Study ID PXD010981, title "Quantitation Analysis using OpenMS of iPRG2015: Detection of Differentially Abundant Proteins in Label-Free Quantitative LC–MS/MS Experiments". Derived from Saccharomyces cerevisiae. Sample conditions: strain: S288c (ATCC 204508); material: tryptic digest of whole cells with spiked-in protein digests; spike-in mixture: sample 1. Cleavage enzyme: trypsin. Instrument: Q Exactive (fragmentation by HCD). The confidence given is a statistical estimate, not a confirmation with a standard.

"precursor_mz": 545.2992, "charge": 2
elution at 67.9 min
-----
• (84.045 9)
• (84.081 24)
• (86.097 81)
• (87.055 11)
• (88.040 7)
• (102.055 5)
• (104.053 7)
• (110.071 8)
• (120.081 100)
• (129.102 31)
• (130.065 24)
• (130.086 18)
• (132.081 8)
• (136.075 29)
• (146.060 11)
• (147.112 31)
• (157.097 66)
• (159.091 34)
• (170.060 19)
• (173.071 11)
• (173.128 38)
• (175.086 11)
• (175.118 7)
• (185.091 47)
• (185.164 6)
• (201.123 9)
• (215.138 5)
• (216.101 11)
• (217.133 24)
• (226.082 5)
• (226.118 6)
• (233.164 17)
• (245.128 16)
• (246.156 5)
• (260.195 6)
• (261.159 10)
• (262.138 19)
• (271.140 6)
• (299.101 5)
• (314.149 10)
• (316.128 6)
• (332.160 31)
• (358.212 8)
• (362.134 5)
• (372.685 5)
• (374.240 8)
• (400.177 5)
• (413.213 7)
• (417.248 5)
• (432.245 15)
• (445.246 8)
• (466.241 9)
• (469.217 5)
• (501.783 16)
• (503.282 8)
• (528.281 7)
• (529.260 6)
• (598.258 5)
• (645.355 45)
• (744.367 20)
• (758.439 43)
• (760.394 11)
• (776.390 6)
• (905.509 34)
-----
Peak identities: 147.112 is y1 +K, 262.138 is y2 +D, 432.245 is y4 +GL, 645.355 is y6 +VN, 758.439 is y7 +L, 905.509 is y8 +F, 501.783 is y9^2 +P, 185.091 is b2 +SP, 332.160 is b3 +F, 445.246 is b4 +L, 129.102 is y1-H2O, 130.086 is y1-NH3, 528.281 is y5-H2O, 529.260 is y5-NH3, 314.149 is b3-H2O, 157.097 is a2, 417.248 is a4, 217.133 is internal PF-CO, 233.164 is internal FL-CO, 245.128 is internal PF, 261.159 is internal FL, 271.140 is internal VNG, 358.212 is internal PFL, 84.081 is immonium K-NH3, 86.097 is immonium L/I, 87.055 is immonium N, 88.040 is immonium D, 120.081 is immonium F
Best match: SPFLVNGLDK
ID confidence: firm
Could also be: n/a
Elemental formula: C50H80N12O15 | Precursor error: -2.5 ppm | Bond coverage: 7 of 9 | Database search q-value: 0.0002 | Taxon: Saccharomyces cerevisiae